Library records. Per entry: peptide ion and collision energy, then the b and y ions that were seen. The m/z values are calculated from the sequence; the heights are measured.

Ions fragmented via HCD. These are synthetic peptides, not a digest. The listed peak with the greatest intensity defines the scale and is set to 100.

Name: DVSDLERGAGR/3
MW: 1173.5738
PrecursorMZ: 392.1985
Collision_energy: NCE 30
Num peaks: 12
175.1190 6 y1
215.1026 5 b2
232.1404 1 y2
258.6537 5 y5 2+
303.1775 1 y3
323.1750 3 y6 2+
360.1990 6 y4
379.7170 31 y7 2+
437.2305 8 y8 2+
472.2276 3 b9 2+
480.7465 100 y9 2+
530.2807 2 y10 2+

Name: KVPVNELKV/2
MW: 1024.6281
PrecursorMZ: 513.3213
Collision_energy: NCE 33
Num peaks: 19
118.0863 3 y1
228.1707 28 b2
246.1812 15 y2
325.2234 1 b3
334.1923 1 b6 2+
359.2653 7 y3
390.7343 1 b7 2+
399.7396 47 y7 2+
424.2918 1 b4
449.2738 1 y8 2+
488.3079 2 y4
538.3348 1 b5
602.3508 13 y5
667.3774 4 b6
701.4192 5 y6
780.4614 10 b7
798.4720 100 y7
897.5404 7 y8
908.5564 1 b8

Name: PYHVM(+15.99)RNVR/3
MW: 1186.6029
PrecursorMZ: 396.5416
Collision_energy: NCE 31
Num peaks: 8
175.1190 27 y1
261.1234 12 b2
346.1870 15 y5 2+
388.2303 9 y3
395.7213 31 y6 2+
398.1823 11 b3
464.2507 95 y7 2+
545.7823 100 y8 2+

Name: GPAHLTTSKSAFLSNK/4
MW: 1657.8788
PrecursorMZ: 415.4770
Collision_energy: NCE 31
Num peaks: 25
131.0815 9 y2 2+
147.1128 69 y1
155.0815 40 b2
226.1186 16 b3
261.1557 36 y2
348.1878 100 y3
363.1775 20 b4
383.1981 15 b8 2+
447.7558 10 y8 2+
461.2718 63 y4
476.2616 15 b5
478.5964 28 y13 3+
490.7616 17 b10 2+
491.2718 13 y9 2+
502.2755 35 y14 3+
526.2802 14 b11 2+
534.6264 16 y15 3+
541.7957 36 y10 2+
577.3093 16 b6
592.3195 25 y11 2+
608.3402 39 y5
648.8615 20 y12 2+
656.3564 29 b13 2+
679.3774 19 y6
766.4094 44 y7